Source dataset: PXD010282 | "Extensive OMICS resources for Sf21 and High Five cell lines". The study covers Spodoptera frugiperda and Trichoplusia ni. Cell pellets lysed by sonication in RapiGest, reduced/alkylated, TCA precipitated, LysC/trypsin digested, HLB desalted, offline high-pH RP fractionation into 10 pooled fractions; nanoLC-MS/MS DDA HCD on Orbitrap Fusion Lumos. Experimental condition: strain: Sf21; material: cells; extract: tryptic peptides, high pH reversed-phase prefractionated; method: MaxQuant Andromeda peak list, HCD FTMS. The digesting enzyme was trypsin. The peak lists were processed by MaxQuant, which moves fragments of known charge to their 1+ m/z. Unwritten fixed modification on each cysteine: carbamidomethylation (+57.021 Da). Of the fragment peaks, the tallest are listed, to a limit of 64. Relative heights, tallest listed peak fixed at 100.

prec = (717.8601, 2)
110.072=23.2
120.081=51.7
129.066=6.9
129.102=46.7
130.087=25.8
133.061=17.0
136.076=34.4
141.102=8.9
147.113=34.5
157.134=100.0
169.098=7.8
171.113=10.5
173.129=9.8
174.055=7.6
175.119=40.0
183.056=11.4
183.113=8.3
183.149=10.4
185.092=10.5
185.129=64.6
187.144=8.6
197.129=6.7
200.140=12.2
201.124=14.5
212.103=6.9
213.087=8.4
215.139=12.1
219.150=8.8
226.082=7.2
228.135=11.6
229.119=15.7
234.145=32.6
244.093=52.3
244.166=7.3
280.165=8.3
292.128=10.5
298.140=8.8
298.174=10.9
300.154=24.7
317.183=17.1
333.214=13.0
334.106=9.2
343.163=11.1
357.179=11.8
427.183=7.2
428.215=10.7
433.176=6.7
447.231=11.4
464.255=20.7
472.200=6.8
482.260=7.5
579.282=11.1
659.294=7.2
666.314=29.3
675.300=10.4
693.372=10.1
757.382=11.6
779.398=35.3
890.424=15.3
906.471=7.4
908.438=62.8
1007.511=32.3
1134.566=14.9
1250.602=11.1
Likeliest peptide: ALDQVELSDMVSK, probability 0.99
PTMs: none; Monoisotopic mass: 1433.7072 Da; Precursor mass error: -1.1 ppm; Intensity explained: 63%; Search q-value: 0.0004; Measured neutral mass: 1433.706 Da; Residues whose order the peaks leave open: A1-L2
Interpreted peaks: 129.102 -> y1-H2O, 130.087 -> y1-NH3, 147.113 -> y1, 157.134 -> a2, 173.129 -> int. LS-CO, 183.113 -> int. LS-H2O, 185.129 -> b2, 200.140 -> int. QV-CO, 201.124 -> int. LS, 228.135 -> int. QV, 229.119 -> int. LD, 234.145 -> y2, 244.093 -> int. DQ, 300.154 -> b3, 333.214 -> y3, 334.106 -> int. SDM, 343.163 -> int. DQV, 357.179 -> int. LDQ, 428.215 -> b4, 433.176 -> int. SDMV, 447.231 -> y4-NH3, 464.255 -> y4, 579.282 -> y5, 666.314 -> y6, 779.398 -> y7, 890.424 -> y8-H2O, 908.438 -> y8, 1007.511 -> y9, 1250.602 -> y11